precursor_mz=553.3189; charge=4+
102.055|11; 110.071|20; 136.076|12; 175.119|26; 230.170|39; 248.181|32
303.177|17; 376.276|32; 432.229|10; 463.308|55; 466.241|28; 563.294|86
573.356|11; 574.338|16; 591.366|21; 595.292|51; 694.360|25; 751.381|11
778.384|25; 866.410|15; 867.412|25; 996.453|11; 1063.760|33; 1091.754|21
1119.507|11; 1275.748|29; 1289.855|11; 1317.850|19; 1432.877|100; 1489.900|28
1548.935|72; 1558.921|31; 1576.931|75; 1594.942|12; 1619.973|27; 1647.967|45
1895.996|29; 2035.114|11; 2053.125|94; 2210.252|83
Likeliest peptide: (tmt)-K(tmt)K(tmt)FPEDGSAPYGAR
Reliability: 0.99
Runners-up: n/a
PTMs: a TMT 6/10/11-plex tag on the N-terminus, a TMT 6/10/11-plex tag on K1 and a TMT 6/10/11-plex tag on K2; Bonds covered: 9 of 13; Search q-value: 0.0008; Organism: Homo sapiens; Neutral mass: 2209.246 Da; Order not shown by the fragments: K1-F3, P4-E5, G12-A13
Explained peaks: [(102.055, "E immonium"), (136.076, "Y immonium"), (175.119, "y1+"), (230.170, "tag ion"), (303.177, "y3+"), (466.241, "y4+"), (563.294, "y5+"), (778.384, "y8+"), (1063.760, "a3+"), (1091.754, "b3+"), (1119.507, "y11+"), (1289.855, "a5+"), (1317.850, "b5+"), (1432.877, "b6+"), (1489.900, "b7+"), (1548.935, "a8+"), (1558.921, "b8-H2O+"), (1576.931, "b8+"), (1619.973, "a9+"), (1647.967, "b9+"), (2210.252, "parent+")]

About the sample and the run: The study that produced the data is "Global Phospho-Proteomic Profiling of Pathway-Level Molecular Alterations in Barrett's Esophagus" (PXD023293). The sample was prepared from Homo sapiens. Conditions of this sample: material: esophageal biopsy; multiplexed: Barrett's esophagus, paired adjacent normal and non-Barrett's control biopsies. The proteins were cleaved with trypsin. What were the spectra measured on? Q Exactive HF-X. These are deconvoluted peaks, so an ion of higher charge, the precursor included, can appear at its 1+ m/z.